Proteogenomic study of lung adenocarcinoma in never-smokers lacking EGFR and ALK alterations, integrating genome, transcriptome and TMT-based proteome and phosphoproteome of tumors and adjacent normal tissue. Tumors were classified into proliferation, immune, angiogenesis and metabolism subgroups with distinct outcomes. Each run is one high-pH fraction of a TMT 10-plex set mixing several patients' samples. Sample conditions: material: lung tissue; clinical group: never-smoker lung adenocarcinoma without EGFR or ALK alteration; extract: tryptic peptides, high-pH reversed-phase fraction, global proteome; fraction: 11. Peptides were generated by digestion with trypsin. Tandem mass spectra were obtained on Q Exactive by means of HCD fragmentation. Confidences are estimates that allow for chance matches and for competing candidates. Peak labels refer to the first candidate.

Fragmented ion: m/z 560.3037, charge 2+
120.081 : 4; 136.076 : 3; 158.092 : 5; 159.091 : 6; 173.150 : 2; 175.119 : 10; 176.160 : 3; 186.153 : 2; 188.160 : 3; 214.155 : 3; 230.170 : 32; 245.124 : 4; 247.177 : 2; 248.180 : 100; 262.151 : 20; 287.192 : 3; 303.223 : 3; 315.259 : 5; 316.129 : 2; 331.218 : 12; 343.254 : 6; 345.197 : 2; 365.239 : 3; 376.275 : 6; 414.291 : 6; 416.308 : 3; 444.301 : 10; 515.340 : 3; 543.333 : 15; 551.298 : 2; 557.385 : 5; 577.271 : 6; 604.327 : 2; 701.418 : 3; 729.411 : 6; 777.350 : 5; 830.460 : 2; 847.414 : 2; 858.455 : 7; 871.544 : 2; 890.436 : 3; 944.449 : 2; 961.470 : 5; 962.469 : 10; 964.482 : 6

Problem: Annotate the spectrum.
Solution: y1-17 = 158.092 | imm W = 159.091 | y1 = 175.119 | whole tag = 230.170 | y2-17 = 245.124 | y2 = 262.151 | a1 = 315.259 | b1 = 343.254 | b2 = 414.291 | a3 = 515.340 | b3 = 543.333 | prec-18^2+ = 551.298 | y4 = 577.271 | a4 = 701.418 | b4 = 729.411 | y6 = 777.350 | a5 = 830.460 | b5 = 858.455

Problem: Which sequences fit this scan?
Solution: (+229.16)-LAEWESR
P(correct): 0.99

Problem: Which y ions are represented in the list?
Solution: y1, y2, y4 and y6.